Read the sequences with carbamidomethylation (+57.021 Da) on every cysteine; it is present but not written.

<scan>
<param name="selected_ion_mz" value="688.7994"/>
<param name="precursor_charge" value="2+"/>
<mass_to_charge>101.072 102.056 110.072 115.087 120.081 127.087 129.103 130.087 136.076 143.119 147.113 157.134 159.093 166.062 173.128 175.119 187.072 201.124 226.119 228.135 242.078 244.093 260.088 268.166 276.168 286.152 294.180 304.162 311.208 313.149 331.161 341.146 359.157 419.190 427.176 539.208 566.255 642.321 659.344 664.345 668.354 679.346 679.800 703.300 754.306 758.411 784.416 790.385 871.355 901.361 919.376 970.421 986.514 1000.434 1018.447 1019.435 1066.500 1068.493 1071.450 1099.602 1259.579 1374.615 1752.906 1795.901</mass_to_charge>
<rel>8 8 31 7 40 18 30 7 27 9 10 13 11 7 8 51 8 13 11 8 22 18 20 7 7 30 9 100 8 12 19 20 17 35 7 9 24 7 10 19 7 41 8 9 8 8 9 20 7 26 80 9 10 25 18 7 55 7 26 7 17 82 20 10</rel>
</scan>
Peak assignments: 175.119 y1, 304.162 y2, 419.190 y3, 566.255 y4, 679.346 y5, 919.376 y7, 1018.447 y8, 260.088 b3, 359.157 b4, 286.152 y2-H2O, 901.361 y7-H2O, 1000.434 y8-H2O, 242.078 b3-H2O, 341.146 b4-H2O, 331.161 a4, 679.800 precursor-H2O^2+, 102.056 imm(E), 120.081 imm(F)
ID: DSGVVSELFDER, carrying an aluminium ion in place of three protons (+23.958 Da) at an undetermined site, probability 0.90
Measured neutral mass: 1375.584 Da

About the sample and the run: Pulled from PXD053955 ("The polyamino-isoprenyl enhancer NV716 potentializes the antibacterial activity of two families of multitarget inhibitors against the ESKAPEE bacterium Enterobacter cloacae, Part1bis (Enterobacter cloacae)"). Sample source (organism): Enterobacter cloacae. Experimental condition: strain: ATCC 23355; material: cell lysate; extract: streptavidin enrichment of click-labelled proteins. The digest was prepared with trypsin. Instrument = Q Exactive Plus. The software merged each recognised isotope cluster into one peak at charge 1.